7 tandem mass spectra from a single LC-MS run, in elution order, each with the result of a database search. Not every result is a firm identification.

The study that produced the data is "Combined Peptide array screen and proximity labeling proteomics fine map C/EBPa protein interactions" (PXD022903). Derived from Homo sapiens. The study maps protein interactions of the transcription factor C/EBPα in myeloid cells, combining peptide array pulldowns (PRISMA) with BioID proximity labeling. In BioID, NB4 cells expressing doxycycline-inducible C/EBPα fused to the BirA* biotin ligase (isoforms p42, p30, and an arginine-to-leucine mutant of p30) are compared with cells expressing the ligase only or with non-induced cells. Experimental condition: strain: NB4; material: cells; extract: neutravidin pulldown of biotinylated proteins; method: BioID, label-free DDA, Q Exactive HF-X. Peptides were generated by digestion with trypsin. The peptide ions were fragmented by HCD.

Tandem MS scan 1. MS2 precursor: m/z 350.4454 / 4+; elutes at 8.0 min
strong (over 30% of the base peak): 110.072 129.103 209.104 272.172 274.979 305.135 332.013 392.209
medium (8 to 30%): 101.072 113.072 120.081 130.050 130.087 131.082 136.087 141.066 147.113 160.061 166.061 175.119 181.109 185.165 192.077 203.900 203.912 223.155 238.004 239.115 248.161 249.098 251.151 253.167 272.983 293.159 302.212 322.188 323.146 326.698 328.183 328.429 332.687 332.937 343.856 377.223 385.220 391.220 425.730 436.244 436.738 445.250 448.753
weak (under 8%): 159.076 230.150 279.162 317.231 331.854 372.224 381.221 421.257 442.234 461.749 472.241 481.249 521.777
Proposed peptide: AHLVQHQSIHTK (0.99)
Chemical formula: C61H99N21O17
Matched intensity: 31%
Backbone bonds with an ion: 8 of 11
Marked peaks: Imm-H at 110.072; y1-H2O at 129.103; b2 at 209.104; y11++++ at 332.687; y11++++ isotope at 332.937; y1 at 147.113; y7++ at 425.730; y2 at 248.161; b3 at 322.188; Imm-Q at 101.072; a2 at 181.109; y3 at 385.220; y1-NH3 at 130.087; b4 at 421.257; y2-H2O at 230.150; b8-H2O++ at 442.234; y8-NH3++ at 481.249

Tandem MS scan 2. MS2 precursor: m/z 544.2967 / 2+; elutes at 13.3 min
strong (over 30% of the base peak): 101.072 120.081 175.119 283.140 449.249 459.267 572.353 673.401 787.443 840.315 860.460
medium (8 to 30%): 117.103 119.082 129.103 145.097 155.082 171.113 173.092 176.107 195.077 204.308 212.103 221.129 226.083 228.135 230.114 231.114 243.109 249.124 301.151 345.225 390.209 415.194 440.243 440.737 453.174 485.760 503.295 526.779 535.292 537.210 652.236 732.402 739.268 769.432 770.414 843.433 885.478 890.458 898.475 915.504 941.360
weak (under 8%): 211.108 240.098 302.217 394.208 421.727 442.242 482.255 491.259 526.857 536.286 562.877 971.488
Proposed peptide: ATGAAAAEAKAR (0.90)
Chemical formula: C44H78N16O16
Matched intensity: 34%
Backbone bonds with an ion: 5 of 11
Marked peaks: y8 at 787.443; y1 at 175.119; y10-H2O++ at 449.249; b4-H2O at 283.140; y10 at 915.504; a2 at 145.097; b3 at 230.114; b2 at 173.092; p-H2O++ at 535.292; y10-NH3 at 898.475; y8-NH3 at 770.414; b2-H2O at 155.082; b3-H2O at 212.103; b4 at 301.151; y8-H2O at 769.432; b10++ at 421.727
Probably co-isolated: FTTSDSC(cam)DR, charge 2, m/z 544.72; its peaks: b2 at 249.124; y4 at 537.210; y5 at 652.236; y6 at 739.268; y7 at 840.315; y8 at 941.360

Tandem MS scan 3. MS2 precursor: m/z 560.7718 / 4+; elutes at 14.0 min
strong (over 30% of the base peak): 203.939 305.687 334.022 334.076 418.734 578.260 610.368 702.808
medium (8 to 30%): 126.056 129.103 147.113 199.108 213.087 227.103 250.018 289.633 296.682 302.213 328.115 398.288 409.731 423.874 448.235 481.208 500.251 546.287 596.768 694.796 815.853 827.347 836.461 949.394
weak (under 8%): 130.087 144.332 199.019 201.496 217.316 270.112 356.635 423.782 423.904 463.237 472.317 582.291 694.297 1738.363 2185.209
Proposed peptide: RLKPDPEPDDKNQEPSSC(cam)K (0.99)
Chemical formula: C92H150N28O35S
Matched intensity: 59%
Backbone bonds with an ion: 9 of 18
Marked peaks: y12++ at 702.808; b5 at 610.368; y5 at 578.260; b5++ at 305.687; b7++ at 418.734; y1-H2O at 129.103; internal-PE at 227.103; internal-PE-CO at 199.108; b5-H2O++ at 296.682; y14++ at 815.853; internal-PD at 213.087; internal-PDD at 328.115; y10++ at 596.768; y4 at 481.208; b3 at 398.288; y8 at 949.394; b7-H2O++ at 409.731; b7 at 836.461; y12-NH3++ isotope at 694.796; y1 at 147.113; y5++ at 289.633; y12-NH3++ at 694.297; b10++ at 582.291; y1-NH3 at 130.087

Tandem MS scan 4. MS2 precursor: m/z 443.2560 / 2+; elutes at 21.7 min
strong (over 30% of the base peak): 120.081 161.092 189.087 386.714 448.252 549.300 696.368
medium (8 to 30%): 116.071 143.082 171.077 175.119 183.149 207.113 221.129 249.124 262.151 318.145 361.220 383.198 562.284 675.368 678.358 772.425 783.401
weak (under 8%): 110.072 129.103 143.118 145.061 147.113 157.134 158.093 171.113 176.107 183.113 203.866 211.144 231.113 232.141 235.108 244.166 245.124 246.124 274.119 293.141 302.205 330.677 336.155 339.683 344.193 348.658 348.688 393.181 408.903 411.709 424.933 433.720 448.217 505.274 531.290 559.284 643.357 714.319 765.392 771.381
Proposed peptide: IPIANTEK (0.90)
Chemical formula: C39H68N10O13
Matched intensity: 14%
Backbone bonds with an ion: 5 of 7
Marked peaks: y7++ at 386.714; y5 at 562.284; y6 at 675.368; a2 at 183.149; y7 at 772.425; b2 at 211.144; y1-H2O at 129.103; y1 at 147.113; y4++ at 246.124
Probably co-isolated: TSFTSVSR, charge 2, m/z 442.73; its peaks: y1 at 175.119; b2 at 189.087; y2 at 262.151; b3 at 336.155; y3 at 361.220; y4 at 448.252; y5 at 549.300; y6 at 696.368; y7 at 783.401

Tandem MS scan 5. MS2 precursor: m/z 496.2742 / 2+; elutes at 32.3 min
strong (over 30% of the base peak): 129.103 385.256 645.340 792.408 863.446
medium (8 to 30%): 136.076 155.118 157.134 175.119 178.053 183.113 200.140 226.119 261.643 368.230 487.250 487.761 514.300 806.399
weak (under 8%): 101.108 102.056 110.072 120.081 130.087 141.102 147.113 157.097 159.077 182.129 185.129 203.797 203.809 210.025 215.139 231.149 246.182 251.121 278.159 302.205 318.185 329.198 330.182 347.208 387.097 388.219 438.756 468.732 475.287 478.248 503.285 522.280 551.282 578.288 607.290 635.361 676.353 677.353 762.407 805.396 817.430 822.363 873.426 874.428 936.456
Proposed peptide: KAFMEPLR (0.99)
Chemical formula: C45H74N12O11S
Matched intensity: 55%
Backbone bonds with an ion: 6 of 7
Marked peaks: y7 at 863.446; y6 at 792.408; y5 at 645.340; y3 at 385.256; y4 at 514.300; p-NH3++ at 487.761; y1 at 175.119; b2-NH3 at 183.113; b2 at 200.140; y3-NH3 at 368.230; a1 at 101.108; Imm-F at 120.081; b2-H2O at 182.129; b3-H2O at 329.198; b5 at 607.290; b3 at 347.208; b3-NH3 at 330.182; b7 at 817.430; b4 at 478.248; Imm-E at 102.056
Probably co-isolated: HRLDLGEDYPSGK, charge 3, m/z 496.25; its peaks: y1 at 147.113; y4 at 388.219; b4 at 522.280; y5 at 551.282; b5 at 635.361; b8 at 936.456

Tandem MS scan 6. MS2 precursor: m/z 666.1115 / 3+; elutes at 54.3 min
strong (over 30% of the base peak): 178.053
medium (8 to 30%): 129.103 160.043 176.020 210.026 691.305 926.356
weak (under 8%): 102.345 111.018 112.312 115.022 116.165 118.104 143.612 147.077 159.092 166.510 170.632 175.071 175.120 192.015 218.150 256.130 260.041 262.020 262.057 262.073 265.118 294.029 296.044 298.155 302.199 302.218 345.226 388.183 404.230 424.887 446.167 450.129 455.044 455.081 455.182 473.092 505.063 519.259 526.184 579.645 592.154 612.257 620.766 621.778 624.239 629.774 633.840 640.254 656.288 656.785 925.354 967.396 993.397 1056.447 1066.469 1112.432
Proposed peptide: no confident match

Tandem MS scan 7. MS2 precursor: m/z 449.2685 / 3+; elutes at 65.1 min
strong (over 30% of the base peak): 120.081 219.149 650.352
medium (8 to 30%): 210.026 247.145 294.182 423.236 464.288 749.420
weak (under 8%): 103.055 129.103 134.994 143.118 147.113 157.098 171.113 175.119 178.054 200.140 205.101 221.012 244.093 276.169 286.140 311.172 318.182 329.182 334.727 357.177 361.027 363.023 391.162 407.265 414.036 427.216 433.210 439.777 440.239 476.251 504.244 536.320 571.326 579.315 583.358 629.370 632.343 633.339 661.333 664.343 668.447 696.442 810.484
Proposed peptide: SPLAALGLSLFTR (0.90)
Chemical formula: C62H104N16O17
Matched intensity: 28%
Backbone bonds with an ion: 4 of 12
Marked peaks: Imm-F at 120.081; y3 at 423.236; y2 at 276.169; y4 at 536.320; y1 at 175.119; a2 at 157.098